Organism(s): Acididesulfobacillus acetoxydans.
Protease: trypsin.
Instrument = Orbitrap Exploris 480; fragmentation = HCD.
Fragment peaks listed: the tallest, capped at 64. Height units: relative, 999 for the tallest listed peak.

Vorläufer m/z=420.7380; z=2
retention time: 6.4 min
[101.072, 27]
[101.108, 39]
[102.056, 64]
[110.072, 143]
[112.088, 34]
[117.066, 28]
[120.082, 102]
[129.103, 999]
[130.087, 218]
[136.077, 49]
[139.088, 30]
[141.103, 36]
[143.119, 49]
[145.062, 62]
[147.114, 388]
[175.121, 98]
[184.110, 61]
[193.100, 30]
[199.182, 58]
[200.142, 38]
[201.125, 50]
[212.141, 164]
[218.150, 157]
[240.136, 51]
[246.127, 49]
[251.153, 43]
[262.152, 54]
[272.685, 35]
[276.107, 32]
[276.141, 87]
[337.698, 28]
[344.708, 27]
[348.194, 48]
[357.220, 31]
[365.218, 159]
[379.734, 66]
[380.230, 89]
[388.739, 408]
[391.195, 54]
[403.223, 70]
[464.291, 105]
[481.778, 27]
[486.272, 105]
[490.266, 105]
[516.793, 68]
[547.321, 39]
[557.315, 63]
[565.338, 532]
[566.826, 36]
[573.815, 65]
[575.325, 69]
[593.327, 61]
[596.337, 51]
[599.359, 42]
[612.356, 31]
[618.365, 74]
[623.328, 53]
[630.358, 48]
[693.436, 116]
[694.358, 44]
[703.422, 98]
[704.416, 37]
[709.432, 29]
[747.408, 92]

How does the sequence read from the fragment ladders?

With a charge of 2+, the precursor at m/z 420.7380 amounts to 839.461 Da as a neutral molecule.

y ladder, starting at 19.018 for water plus a proton, read from the C-terminus:
y1 147.114: +128.096 = K
y2 218.150: +71.036 = A
y3 365.218: +147.068 = F
y4 464.291: +99.073 = V
y5 565.338: +101.047 = T
y6 693.436: +128.098 = K
Interval from the last y ion to the full peptide (MH+): 147.03 = M(+15.99)

The b series goes from the N-terminus, and its starting value is a proton (1.007):
b2 276.141: +275.134 = a gap that may be F + Q, or K + M(+15.99) (this step gives no order)
b? 623.328: +347.187 = an open gap
b? 694.358: +71.030 = A
Step from the final b ion to the whole peptide (MH+ - H2O): 128.10 = K

Calculated mass 839.458 Da; matched peptide M(ox)KTVFAK.

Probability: 0.99
Ions assigned: y1-H2O (129.10), y5 (565.34), precursor-CH4SO(2+) (388.74), y1 (147.11), y1-NH3 (130.09), b2-CH4SO (212.14), y3 (365.22), y2 (218.15), y6 (693.44), y4 (464.29), imm F (120.08), b2 (276.14), b5 (623.33), y2-NH3 (201.13), y3-NH3 (348.19), b6 (694.36), y5-H2O (547.32), imm K (101.11), y2-H2O (200.14)